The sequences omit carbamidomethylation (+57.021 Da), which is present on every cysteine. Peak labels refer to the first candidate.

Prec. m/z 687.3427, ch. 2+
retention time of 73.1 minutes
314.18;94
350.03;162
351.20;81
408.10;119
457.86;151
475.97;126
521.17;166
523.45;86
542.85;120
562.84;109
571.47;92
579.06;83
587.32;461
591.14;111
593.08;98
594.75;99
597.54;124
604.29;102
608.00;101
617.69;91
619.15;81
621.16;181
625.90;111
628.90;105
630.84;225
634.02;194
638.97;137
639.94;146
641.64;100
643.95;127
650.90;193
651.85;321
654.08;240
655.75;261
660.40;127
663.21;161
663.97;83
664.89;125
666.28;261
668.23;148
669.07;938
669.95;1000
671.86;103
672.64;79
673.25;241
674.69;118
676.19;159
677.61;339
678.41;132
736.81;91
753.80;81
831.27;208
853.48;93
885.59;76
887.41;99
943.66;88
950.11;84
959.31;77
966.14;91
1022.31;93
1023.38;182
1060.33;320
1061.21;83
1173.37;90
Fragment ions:
- 408.10: y3
- 521.17: y4
- 668.23: y5
- 831.27: y6
- 959.31: y7
- 1060.33: y8
- 1173.37: y9
- 587.32: y9++
- 643.95: y10++
- 314.18: b3
- 853.48: b7
- 1061.21: y8 M+1
Assignment: SIITQYM(ox)ICTK
ID confidence: 0.99
Theoretical neutral mass: 1372.6731 Da
Precursor error: -1.6 ppm
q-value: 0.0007

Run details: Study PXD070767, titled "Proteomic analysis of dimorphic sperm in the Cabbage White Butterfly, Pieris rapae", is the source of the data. Source species: Pieris rapae rapae. Sample conditions: health: wild-caught adult male. The proteins underwent trypsin digestion. The instrument in this experiment was Orbitrap Fusion Lumos; ions were fragmented by CID. MS2 resolution: low (0.5 m/z tolerance).